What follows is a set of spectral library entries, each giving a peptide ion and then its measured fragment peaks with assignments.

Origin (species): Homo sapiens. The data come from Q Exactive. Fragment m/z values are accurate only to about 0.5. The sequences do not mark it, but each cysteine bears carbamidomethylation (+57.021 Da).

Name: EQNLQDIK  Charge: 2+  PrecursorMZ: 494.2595
70.07 26
71.41 13
71.41 12
72.08 38
74.06 9
75.06 7
84.04 90
84.08 32
86.10 100 immonium L/I
87.06 13
88.04 7
101.07 35
102.06 50 a(1)
110.07 23
120.08 10
129.07 82 y(1)-H2O
129.10 57
130.09 33
136.08 26
143.12 8
147.08 29
147.11 96 y(1)
166.06 42
167.08 8
175.12 21
186.09 7
195.08 14
200.14 16
201.12 7
207.11 49
208.12 9
212.10 28
222.09 9
223.07 13
223.11 17
223.15 16
226.08 8
228.13 8
234.12 25
240.10 83 b(2)-H2O
241.08 10
241.10 7
242.15 10
242.19 9
244.09 12
244.16 14
251.10 8
251.15 60
252.15 7
258.11 21 b(2)
258.14 7
260.20 80 y(2)
266.63 10
274.19 7
309.12 7
326.15 7
337.11 31
354.14 75 b(3)-H2O
355.14 7
357.17 14
364.12 16
374.21 6
375.22 38 y(3)
382.14 14
405.18 8
437.74 12
439.23 11
450.20 8
452.22 7
467.22 16 b(4)-H2O
471.22 16
472.25 7
479.19 7
485.28 19
485.74 10
486.25 34
487.26 9
503.28 53 y(4)
504.28 9 y(4) M+1
511.32 14
531.29 12
571.32 10
576.81 6
578.25 8
601.34 6
616.36 30 y(5)
617.36 10 y(5) M+1
659.35 9
693.28 7
713.38 11 y(6)-NH3
714.42 11
730.41 56 y(6)
731.41 17 y(6) M+1
735.37 7
737.42 55
738.42 27
763.34 7
841.44 8
842.47 9
869.43 8
Reliability: probable

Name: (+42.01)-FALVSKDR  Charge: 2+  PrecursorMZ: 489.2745
70.07 2
71.19 7
71.20 2
72.08 4 immonium V
84.04 1
84.08 2
86.10 58 immonium L/I
87.10 2
97.46 2
120.08 86 immonium F
121.08 5
129.10 3
136.08 1
158.09 2 y(1)-NH3
159.09 2
175.12 21 y(1)
176.12 2
185.16 16
186.17 2
187.11 1
199.18 4
213.16 8
227.17 5
233.16 100 a(2)
234.17 14
261.16 77 b(2)
262.16 10
273.12 2
329.22 2
330.14 3
347.17 5
374.24 13 b(3)
375.25 2 b(3) M+1
418.20 10 y(3)
420.73 1
445.32 1
487.23 1
505.24 64 y(4)
506.24 12 y(4) M+1
507.24 2
586.29 2
587.28 1
604.30 58 y(5)
605.31 14 y(5) M+1
606.31 2
699.37 2
700.36 1
717.39 81 y(6)
718.39 28 y(6) M+1
719.39 4
830.47 5
831.46 2
Reliability: secure